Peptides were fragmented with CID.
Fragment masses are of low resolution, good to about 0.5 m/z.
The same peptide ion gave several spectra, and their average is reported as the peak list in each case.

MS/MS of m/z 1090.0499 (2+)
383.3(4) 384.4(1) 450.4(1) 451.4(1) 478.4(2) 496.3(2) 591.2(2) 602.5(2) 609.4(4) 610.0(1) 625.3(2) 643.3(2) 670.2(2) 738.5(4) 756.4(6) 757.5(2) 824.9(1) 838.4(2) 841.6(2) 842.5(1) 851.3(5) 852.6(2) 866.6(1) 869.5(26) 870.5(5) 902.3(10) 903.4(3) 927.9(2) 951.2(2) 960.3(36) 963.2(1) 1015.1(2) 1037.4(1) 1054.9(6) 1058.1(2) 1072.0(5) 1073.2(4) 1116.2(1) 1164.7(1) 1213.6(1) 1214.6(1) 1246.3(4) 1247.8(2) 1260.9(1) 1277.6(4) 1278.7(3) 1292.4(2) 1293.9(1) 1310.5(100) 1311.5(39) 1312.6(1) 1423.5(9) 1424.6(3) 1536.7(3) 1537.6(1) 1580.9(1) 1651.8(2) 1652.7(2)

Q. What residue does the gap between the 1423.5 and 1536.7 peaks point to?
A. The gap is 113.2, which matches leucine or isoleucine (L/I), residue mass 113.1.

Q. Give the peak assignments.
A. 738.5 b7-H2O | 756.4 b7 | 757.5 b7 13C | 841.6 a8 | 851.3 b8-H2O | 869.5 b8 | 870.5 b8 13C | 902.3 y7 | 903.4 y7 13C | 960.3 y17²⁺ | 1277.6 b12 | 1278.7 b12 13C | 1310.5 y11 | 1311.5 y11 13C | 1423.5 y12 | 1424.6 y12 13C | 1536.7 y13 | 1537.6 y13 13C

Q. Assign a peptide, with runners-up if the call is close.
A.
1. FLPGLDILPPTIGSC(+57.02)EFM(+15.99)R | 0.99

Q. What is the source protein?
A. NifU-like protein C1709.19c (SPBC1709.19c, Q9UUB8), residues 58 to 76.

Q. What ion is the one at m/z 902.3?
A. m/z 902.3 is labelled y7, which refers to the last 7 residues (GSCEFMR), charge 1+.

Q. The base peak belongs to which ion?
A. m/z 1310.5 = y11; the last 11 residues (PPTIGSCEFMR), charge 1+.

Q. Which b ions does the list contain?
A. b7, b8 and b12.